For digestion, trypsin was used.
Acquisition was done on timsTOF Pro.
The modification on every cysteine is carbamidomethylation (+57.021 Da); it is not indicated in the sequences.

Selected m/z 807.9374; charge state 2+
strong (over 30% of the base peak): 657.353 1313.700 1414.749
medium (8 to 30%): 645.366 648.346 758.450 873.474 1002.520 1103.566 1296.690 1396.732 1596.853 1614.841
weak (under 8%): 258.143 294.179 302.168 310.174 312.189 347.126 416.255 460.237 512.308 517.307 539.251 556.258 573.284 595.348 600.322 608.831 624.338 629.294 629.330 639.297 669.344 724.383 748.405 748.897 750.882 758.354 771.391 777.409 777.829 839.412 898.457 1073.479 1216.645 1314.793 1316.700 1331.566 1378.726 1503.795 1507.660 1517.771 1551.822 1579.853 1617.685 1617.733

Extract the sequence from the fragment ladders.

In neutral form, the 2+ precursor at m/z 807.9374 has a mass of 1613.860 Da.

The y-ion series, read from the C-terminus, with a start of 19.018 (water plus a proton):
y? 416.255: +397.237 = an open gap
y? 517.307: +101.052 = T
y? 645.366: +128.059 = Q
y? 758.450: +113.084 = L/I
y? 873.474: +115.024 = D
y? 1002.520: +129.046 = E
y? 1103.566: +101.046 = T
y? 1216.645: +113.079 = L/I
y? 1313.700: +97.055 = P
y? 1414.749: +101.049 = T
From the final y ion to the whole peptide (MH+): 200.12 = perhaps L/I + S, or T + V (order unknown)

The b series goes from the N-terminus, and its starting value is a proton (1.007):
b? 302.168: +301.161 = an open gap
b? 512.308: +210.140 = perhaps L/I + P (order unknown)

Partial sequence: [200.12 Da]TPLTEDLQT[397.237 Da]. L = Leu or Ile.

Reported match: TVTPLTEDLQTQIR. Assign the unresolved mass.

- TV: calculated 200.116, observed 200.12
- QIR: calculated 397.244, observed 397.237
The whole peptide comes to 1613.862 Da, against 1613.860 measured.

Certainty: 99%
Interpreted peaks:
| m/z | ion |
|---|---|
| 294.179 | internal-TPL-H2O |
| 302.168 | b3 |
| 312.189 | internal-TPL |
| 416.255 | y3 |
| 512.308 | b5 |
| 517.307 | y4 |
| 556.258 | internal-PLTED |
| 595.348 | b6-H2O |
| 608.831 | y10^2+ |
| 645.366 | y5 |
| 648.346 | y11-H2O^2+ |
| 657.353 | y11^2+ |
| 669.344 | internal-PLTEDL |
| 724.383 | b7-H2O |
| 748.405 | y13-H2O^2+ |
| 748.897 | y13-NH3^2+ |
| 758.450 | y6 |
| 839.412 | b8-H2O |
| 873.474 | y7 |
| 1002.520 | y8 |
| 1103.566 | y9 |
| 1216.645 | y10 |
| 1313.700 | y11 |
| 1396.732 | y12-H2O |
| 1414.749 | y12 |